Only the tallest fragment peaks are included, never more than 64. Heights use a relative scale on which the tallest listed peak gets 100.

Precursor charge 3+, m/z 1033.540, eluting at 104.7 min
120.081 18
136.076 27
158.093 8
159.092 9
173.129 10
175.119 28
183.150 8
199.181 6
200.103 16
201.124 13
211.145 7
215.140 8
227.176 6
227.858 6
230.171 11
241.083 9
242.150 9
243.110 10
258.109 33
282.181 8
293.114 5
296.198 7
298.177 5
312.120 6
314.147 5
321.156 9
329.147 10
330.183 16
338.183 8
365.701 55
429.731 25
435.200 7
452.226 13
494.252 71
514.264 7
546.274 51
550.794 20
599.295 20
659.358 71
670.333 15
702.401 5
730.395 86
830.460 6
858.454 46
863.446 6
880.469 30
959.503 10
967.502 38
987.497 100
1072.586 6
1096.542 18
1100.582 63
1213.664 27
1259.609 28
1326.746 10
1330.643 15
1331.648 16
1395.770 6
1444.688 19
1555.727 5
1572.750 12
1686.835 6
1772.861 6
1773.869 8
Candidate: (tmt)-GGSDLAQELILSLQNAYESPLAFNYR
Conf.: 0.99
Modifications: a TMT 6/10/11-plex tag on the N-terminus | Molecular formula: C136[13C]4H217N34[15N]O44 | Calculated monoisotopic mass: 3097.5923 Da | From protein: Ribosomal RNA-processing protein 42 (Rrp42, Q29QQ9) | Precursor neutral mass: 3097.598 Da
Marked peaks:
| m/z | ion |
|---|---|
| 120.081 | immonium F |
| 136.076 | immonium Y |
| 158.093 | y_1-NH3 |
| 173.129 | internal LS-CO |
| 175.119 | y_1 |
| 183.150 | internal PL-CO |
| 199.181 | internal LI-CO |
| 200.103 | internal AQ |
| 201.124 | internal LS |
| 211.145 | internal PL |
| 227.176 | internal LI |
| 230.171 | cleaved tag |
| 242.150 | internal LQ |
| 243.110 | internal QN |
| 258.109 | internal QE |
| 282.181 | internal PLA |
| 293.114 | internal YE |
| 298.177 | internal SPL |
| 314.147 | internal QNA |
| 321.156 | y_2-NH3 |
| 329.147 | internal AQE |
| 338.183 | y_2 |
| 435.200 | y_3-NH3 |
| 452.226 | y_3 |
| 546.274 | b_4 |
| 599.295 | y_4 |
| 659.358 | b_5 |
| 670.333 | y_5 |
| 702.401 | a_6 |
| 730.395 | b_6 |
| 830.460 | a_7 |
| 858.454 | b_7 |
| 863.446 | y_7-NH3 |
| 880.469 | y_7 |
| 959.503 | a_8 |
| 967.502 | y_8 |
| 987.497 | b_8 |
| 1072.586 | a_9 |
| 1096.542 | y_9 |
| 1100.582 | b_9 |
| 1213.664 | b_10 |
| 1259.609 | y_10 |
| 1326.746 | b_11 |
| 1330.643 | y_11 |
| 1331.648 | y_11 iso1 |
| 1395.770 | b_12-H2O |
| 1444.688 | y_12 |
| 1555.727 | y_13-NH3 |
| 1572.750 | y_13 |
| 1772.861 | y_15 |
| 1773.869 | y_15 iso1 |

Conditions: The origin of the sample is Drosophila melanogaster. Sample conditions: extract: iPOND streptavidin pull-down of EdU-labelled nascent chromatin; multiplexed conditions: EdU pulse and thymidine chase replicates. Proteins were proteolysed with trypsin. Fragmentation | HCD.